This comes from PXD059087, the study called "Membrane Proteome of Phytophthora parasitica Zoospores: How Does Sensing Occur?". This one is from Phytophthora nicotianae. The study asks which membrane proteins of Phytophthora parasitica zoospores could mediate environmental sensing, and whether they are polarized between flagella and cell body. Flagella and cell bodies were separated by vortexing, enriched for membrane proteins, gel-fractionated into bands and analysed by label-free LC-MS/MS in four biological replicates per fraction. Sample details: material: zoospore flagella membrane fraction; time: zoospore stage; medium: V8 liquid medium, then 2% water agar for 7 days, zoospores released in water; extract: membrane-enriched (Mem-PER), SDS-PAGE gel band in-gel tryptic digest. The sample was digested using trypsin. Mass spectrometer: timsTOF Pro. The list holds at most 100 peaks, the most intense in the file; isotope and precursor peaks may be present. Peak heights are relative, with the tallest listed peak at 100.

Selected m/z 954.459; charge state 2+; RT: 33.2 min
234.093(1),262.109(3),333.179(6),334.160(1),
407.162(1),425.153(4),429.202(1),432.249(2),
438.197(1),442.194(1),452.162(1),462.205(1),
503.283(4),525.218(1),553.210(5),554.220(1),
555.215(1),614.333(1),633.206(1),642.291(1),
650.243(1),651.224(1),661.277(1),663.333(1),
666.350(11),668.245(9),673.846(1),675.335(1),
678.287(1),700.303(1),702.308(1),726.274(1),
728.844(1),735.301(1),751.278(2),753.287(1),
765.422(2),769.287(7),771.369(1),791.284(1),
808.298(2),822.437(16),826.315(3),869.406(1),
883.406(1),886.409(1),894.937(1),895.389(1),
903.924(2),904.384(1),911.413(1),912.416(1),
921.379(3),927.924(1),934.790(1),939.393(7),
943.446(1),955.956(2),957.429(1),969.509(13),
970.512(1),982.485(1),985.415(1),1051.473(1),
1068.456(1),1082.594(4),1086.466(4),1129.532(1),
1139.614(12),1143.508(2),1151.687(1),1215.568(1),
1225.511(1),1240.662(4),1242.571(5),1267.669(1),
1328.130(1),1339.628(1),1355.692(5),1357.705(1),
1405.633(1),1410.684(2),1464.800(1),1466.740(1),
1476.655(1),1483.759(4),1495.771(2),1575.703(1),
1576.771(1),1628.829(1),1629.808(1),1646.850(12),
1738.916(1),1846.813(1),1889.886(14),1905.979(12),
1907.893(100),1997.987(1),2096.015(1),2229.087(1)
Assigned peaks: 333.18 = y3 +ADK | 432.25 = y4 +V | 503.28 = y5 +A | 666.35 = y6 +Y | 765.42 = y7 +V | 822.44 = y8 +G | 969.51 = y9 +F | 1082.59 = y10 +L | 1139.61 = y11 +G | 1240.66 = y12 +T | 1355.69 = y13 +D | 1483.76 = y14 +Q | 903.92 = y16^2 +C(cam)Y | 425.15 = b3 +TC(cam)Y | 553.21 = b4 +Q | 668.25 = b5 +D | 769.29 = b6 +T | 826.32 = b7 +G | 939.39 = b8 +L | 1086.47 = b9 +F | 1405.63 = b12 +GVY | 1476.66 = b13 +A | 1466.74 = y14-NH3 | 1629.81 = y15-NH3 | 751.28 = b6-H2O | 808.30 = b7-H2O | 921.38 = b8-H2O | 1068.46 = b9-H2O | 1225.51 = b11-NH3 | 234.09 = a2 | 525.22 = a4 | 1907.89 = p | 452.16 = int C(cam)YQ | 970.51 = y9+i
ID: TC(cam)YQDTGLFGVYAVADK
How sure: highly likely
Calculated monoisotopic mass: 1906.8771 Da
Neutral mass: 1906.903 Da
Residues the ladder does not order: C2-Y3, A15-K17